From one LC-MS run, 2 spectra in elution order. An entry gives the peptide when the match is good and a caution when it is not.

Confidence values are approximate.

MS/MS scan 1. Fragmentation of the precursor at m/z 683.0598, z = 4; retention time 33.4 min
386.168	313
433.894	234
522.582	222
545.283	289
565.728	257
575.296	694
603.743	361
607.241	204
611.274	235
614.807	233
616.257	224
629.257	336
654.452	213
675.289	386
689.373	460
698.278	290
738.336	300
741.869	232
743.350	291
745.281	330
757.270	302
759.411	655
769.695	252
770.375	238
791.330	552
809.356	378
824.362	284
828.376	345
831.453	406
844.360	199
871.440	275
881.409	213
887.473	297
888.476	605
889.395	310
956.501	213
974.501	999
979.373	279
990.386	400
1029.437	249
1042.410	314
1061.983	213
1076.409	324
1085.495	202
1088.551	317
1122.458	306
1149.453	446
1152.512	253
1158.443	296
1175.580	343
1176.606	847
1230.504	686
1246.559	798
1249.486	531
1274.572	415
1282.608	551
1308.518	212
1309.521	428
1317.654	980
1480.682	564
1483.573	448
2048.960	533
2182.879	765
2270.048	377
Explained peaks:
y5: 575.30
y7 +AL: 759.41
y9 +GA: 887.47
y10 +S: 974.50
y11 +N: 1088.55
y12 +S: 1175.58
y14 +AA: 1317.65
y24³⁺: 769.70
y27³⁺ +N(+0.98)GY: 881.41
b10: 990.39
b13 +SAT: 1249.49
y10-H2O: 956.50
y13-H2O²⁺: 614.81
b12-H2O²⁺: 565.73
b13-H2O²⁺: 616.26
b14-NH3²⁺: 698.28
What it could be:
1) SN(+0.98)GYANSHASSATYAASNSGAALHGYAK (0.50)
2) SNGYANSHASSATYAASNSGAALHGYAK at M+1 (0.20)
3) SNGYAN(+0.98)SHASSATYAASNSGAALHGYAK (0.05)

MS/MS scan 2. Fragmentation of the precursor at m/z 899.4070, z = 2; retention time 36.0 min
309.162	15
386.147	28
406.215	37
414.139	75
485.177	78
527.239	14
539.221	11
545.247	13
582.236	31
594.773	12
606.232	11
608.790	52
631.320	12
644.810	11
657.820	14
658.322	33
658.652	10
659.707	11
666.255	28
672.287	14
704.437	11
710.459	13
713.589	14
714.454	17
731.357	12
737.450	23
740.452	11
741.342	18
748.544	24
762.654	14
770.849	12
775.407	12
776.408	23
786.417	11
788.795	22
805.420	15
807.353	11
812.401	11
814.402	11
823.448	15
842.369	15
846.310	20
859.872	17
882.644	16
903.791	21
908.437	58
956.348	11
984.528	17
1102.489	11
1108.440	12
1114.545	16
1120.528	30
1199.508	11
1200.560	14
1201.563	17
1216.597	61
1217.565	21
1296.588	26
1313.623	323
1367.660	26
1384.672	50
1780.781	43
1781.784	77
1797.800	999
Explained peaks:
y7: 908.44
y10 +PPN: 1216.60
y10²⁺: 608.79
y11 +P: 1313.62
y12 +A: 1384.67
y13²⁺ +N(-17.03): 741.34
b4: 414.14
b5 +A: 485.18
b6 +P: 582.24
y9-NH3: 1102.49
y11-NH3: 1296.59
y12-NH3: 1367.66
a4: 386.15
precursor: 1797.80
internal PQGC(+57.02)Y: 606.23
What it could be:
1) C(+57.02)VGN(-17.03)APPPNPQGC(+57.02)YRK (0.40)

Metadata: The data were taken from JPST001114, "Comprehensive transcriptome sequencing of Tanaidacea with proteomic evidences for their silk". Species of origin: Zeuxo ezoensis. Silk dissolved in 6 M guanidine hydrochloride, digested; 200 ng peptides analysed by LC-MS/MS on a timsTOF Pro. Peptides were generated by digestion with trypsin. Measured on timsTOF Pro.